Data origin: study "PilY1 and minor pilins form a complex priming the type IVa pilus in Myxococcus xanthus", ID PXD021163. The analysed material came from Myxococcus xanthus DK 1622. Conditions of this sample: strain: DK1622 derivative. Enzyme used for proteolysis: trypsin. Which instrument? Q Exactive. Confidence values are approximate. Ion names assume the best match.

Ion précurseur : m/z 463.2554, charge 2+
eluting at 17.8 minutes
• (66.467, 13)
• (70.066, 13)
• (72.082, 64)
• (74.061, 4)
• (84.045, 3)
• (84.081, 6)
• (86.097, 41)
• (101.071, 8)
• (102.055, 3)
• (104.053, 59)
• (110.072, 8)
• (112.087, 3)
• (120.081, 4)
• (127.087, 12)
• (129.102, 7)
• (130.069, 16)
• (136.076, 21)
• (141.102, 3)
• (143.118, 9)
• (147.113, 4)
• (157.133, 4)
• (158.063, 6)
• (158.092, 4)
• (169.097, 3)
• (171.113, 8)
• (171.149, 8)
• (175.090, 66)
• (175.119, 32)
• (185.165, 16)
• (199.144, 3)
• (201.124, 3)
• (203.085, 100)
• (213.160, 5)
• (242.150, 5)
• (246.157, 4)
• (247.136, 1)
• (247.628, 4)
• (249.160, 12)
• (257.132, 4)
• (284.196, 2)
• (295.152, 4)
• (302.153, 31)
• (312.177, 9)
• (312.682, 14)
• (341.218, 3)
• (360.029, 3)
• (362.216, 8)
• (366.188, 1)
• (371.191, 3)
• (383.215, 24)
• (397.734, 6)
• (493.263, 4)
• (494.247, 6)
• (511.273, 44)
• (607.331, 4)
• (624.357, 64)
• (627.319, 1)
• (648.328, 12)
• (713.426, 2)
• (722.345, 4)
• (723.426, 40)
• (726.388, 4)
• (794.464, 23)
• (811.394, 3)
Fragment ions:
mz,ion
72.08,immonium V
84.05,immonium Q-NH3
86.10,immonium L/I
101.07,immonium Q
104.05,immonium M
110.07,immonium H
112.09,immonium R-NH3
143.12,int AV-CO
158.09,y1-NH3
171.11,int AV
175.09,a2
175.12,y1
185.17,int VL-CO
203.09,b2
213.16,int VL
242.15,int LQ
247.63,y4-NH3^2+
284.20,int AVL
295.15,y2-NH3
302.15,b3
312.18,y2
312.68,y5^2+
341.22,int VLQ
362.22,y6^2+
366.19,y3-NH3
383.22,y3
397.73,y7^2+
493.26,y4-H2O
494.25,y4-NH3
511.27,y4
607.33,y5-NH3
624.36,y5
723.43,y6
794.46,y7
Hits:
1) MAVLQAHR (confidence 99%)
Explained intensity: 79%
Species: Myxococcus xanthus
Neutral mass: 924.496 Da
Order not shown by the fragments: none